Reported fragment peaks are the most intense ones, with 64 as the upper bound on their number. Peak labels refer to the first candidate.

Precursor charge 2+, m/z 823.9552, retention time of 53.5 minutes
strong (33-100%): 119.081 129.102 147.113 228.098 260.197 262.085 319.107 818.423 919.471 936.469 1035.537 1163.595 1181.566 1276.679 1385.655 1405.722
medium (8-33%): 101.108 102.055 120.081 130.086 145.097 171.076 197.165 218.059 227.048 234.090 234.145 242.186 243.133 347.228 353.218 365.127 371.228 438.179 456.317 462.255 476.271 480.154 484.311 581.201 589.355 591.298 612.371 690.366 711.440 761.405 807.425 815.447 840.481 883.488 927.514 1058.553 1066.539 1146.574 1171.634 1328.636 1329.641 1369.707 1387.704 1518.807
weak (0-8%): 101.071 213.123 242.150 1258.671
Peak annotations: y(1) +K at 147.11, y(2) +I at 260.20, y(4) +SE at 476.27, y(5) +L at 589.36, y(7) +SM at 807.43, y(8) +E at 936.47, y(9) +V at 1035.54, y(10) +Q at 1163.60, y(11) +L at 1276.68, y(12) +E at 1405.72, y(13) +L at 1518.81, b(2) +KL at 242.19, b(3) +E at 371.23, b(4) +L at 484.31, b(5) +Q at 612.37, b(6) +V at 711.44, b(7) +E at 840.48, b(8) +S at 927.51, b(9) +M at 1058.55, b(10) +L at 1171.63, b(11) +S at 1258.67, b(12) +E at 1387.70, y(1)-H2O at 129.10, y(1)-NH3 at 130.09, y(10)-NH3 at 1146.57, b(3)-H2O at 353.22, b(12)-H2O at 1369.71, a(1) at 101.11, a(4) at 456.32, precursor-NH3(2+) at 815.45, int LQ at 242.15, int LE at 243.13, imm. Q at 101.07, imm. E at 102.06
First choice: KLELQVESMLSEIK
Assignment confidence: near certain
PTMs: none
Molecular formula: C72H127N17O24S
Precursor mass error: -0.1 ppm
Bond coverage: 13 of 13
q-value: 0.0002
Source protein: Optineurin (OPTN, Q96CV9)
Location: 360-373
Species: Homo sapiens
Stretches of unproven order: none
Likely also present: TC[Carbamidomethyl]GFDFTGAVEDISK/2 at m/z 823.87, with y(2) at 234.15, b(2) at 262.09, b(3) at 319.11, y(3) at 347.23, y(4) at 462.26, b(5) at 581.20, y(5) at 591.30, y(6) at 690.37, y(7) at 761.41, y(8) at 818.42, y(9) at 919.47, y(10) at 1066.54, y(11) at 1181.57, y(12) at 1328.64, y(13) at 1385.66

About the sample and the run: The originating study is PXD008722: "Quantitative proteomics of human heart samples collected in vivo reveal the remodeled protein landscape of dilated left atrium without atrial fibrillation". Taxon: Homo sapiens. The sample: material: right atrium biopsy; clinical group: mitral valve regurgitation; fraction: 11. Proteolysis: trypsin. Fragmentation by HCD; spectra measured on Q Exactive.